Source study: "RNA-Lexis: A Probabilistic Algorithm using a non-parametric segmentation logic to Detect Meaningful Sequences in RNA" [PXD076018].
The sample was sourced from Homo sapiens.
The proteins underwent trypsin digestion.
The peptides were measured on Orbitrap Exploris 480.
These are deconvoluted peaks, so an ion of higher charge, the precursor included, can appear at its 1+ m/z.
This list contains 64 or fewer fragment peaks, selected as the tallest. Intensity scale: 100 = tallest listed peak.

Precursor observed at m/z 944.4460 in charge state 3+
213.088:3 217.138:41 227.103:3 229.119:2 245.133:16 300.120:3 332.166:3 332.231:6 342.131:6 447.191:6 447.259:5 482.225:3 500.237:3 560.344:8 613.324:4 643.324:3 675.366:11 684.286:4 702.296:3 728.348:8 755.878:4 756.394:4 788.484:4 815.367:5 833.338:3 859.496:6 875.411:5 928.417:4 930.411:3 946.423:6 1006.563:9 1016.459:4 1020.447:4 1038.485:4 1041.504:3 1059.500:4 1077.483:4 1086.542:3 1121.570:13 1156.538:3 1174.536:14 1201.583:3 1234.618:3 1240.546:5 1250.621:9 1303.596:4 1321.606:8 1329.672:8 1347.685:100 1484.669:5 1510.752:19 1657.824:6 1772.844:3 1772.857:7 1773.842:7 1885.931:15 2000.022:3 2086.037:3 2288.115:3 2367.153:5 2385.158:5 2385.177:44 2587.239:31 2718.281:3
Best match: LMSDPDSSIIDFYPEDFAIDLN[Deamidated]GKK 98%
Modified residues: deamidation on N22
Chemical formula: C127H191N27O44S
Matched intensity: 73%
Cleavages seen: 19 of 24
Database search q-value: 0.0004
Protein match: 5'-3' exoribonuclease 2 (XRN2, Q9H0D6)
Protein positions: 617-641
Species: Homo sapiens
Measured neutral mass: 2830.316 Da
Order taken from the database: D6-S7, E15-D16, A18-I19, G23-K25
Fragment matches: 332.231 (y3) | 447.259 (y4) | 560.344 (y5) | 675.366 (y6) | 859.496 (y8) | 1006.563 (y9) | 1250.621 (y11) | 1347.685 (y12) | 1510.752 (y13) | 755.878 (y13²⁺) | 1657.824 (y14) | 1772.844 (y15) | 1885.931 (y16) | 2086.037 (y18) | 2288.115 (y20) | 2385.158 (y21) | 2587.239 (y23) | 2718.281 (y24) | 245.133 (b2) | 332.166 (b3) | 447.191 (b4) | 833.338 (b8) | 946.423 (b9) | 1059.500 (b10) | 1174.536 (b11) | 1321.606 (b12) | 1484.669 (b13) | 1329.672 (y12-H2O) | 2367.153 (y21-H2O) | 928.417 (b9-H2O) | 1041.504 (b10-H2O) | 1303.596 (b12-H2O) | 217.138 (a2) | 213.088 (internal DP) | 227.103 (internal PE) | 229.119 (internal ID) | 300.120 (internal SDP) | 342.131 (internal PED) | 500.237 (internal PDSSI) | 613.324 (internal PDSSII)